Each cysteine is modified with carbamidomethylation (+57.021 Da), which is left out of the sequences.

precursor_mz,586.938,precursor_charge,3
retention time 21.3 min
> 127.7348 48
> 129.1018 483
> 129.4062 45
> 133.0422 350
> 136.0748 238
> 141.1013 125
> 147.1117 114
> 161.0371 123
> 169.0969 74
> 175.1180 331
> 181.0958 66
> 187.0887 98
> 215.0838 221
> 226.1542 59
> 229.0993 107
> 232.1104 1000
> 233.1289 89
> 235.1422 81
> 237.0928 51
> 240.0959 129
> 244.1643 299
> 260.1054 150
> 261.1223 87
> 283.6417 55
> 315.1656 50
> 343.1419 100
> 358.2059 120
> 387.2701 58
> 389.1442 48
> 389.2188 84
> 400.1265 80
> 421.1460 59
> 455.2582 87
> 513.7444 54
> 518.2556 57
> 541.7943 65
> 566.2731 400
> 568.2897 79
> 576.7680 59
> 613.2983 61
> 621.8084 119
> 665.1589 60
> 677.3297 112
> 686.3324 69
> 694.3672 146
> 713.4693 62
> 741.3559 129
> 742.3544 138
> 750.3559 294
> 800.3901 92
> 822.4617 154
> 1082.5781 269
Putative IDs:
1. CVEQCPYKKPMYR	99%
Calculated monoisotopic mass: 1757.8052 Da
Matched intensity: 58%
Protein match: Putative Nitrite oxidoreductase, beta subunit (NITMOv2_4533, A0A0K2GJX9)
Precursor neutral mass: 1757.792 Da
Order not shown by the fragments: C1-V2, P6-Y7, P10-Y12
Explained peaks: a1 at 133.0422, imm. Y at 136.0748, y1 at 175.1180, KP internal at 226.1542, PM internal at 229.0993, a2 at 232.1104, PY-CO internal at 233.1289, b2 at 260.1054, PY internal at 261.1223, y4++ at 283.6417, b3 at 389.1442, PYK internal at 389.2188, y8++ at 541.7943, y4 at 566.2731, y9-NH3++ at 613.2983, y9++ at 621.8084, y10-NH3++ at 677.3297, y5 at 694.3672, y11-H2O++ at 741.3559, y11++ at 750.3559, y6 at 822.4617, y8 at 1082.5781

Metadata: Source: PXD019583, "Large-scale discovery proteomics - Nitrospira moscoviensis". Material from Nitrospira moscoviensis was analysed. Recorded for this sample: run type: fraction series; strain: M-1; genome: NZ_CP011801.1; material: cells; medium: NOB mineral salts medium with nitrite; setting: membrane bioreactor, steady state; extract: soluble protein fraction, high pH reversed-phase fractionated; fraction: high pH fraction 3. Cleaved with trypsin. Spectrometer: Q Exactive.